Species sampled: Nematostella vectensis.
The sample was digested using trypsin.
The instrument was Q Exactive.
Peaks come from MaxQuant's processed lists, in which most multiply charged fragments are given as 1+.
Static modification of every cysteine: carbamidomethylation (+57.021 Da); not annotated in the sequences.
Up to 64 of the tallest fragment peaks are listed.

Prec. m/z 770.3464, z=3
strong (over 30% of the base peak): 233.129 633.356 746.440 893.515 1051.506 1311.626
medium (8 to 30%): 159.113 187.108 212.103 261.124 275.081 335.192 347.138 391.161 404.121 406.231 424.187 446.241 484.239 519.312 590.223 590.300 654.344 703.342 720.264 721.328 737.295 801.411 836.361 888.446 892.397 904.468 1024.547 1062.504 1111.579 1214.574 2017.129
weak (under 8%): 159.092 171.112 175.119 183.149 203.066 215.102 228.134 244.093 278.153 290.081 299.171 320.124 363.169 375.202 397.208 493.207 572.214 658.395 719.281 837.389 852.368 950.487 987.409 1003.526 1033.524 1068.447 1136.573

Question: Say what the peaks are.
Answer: y3 at 335.192 | y4 at 406.231 | y5 at 519.312 | y6 at 633.356 | y7 at 746.440 | y8 at 893.515 | y9 at 1024.547 | y10 at 1111.579 | b2 at 187.108 | b3 at 347.138 | b5 at 590.223 | b6 at 737.295 | b7 at 836.361 | y3-H2O++ at 159.092 | b5-H2O at 572.214 | b6-H2O at 719.281 | b6-NH3 at 720.264 | a2 at 159.113 | int(NLA) at 299.171 | int(FLN) at 375.202 | int(NEF) at 391.161 | int(CNE) at 404.121

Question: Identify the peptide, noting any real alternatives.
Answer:
1. SVCNEFVDSCSMFLNLASTK (99%)

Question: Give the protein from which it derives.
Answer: FZ domain-containing protein (NEMVEDRAFT_v1g243916, A7SA89), residues 101 to 120 (not unique: other genes encoding it, 1).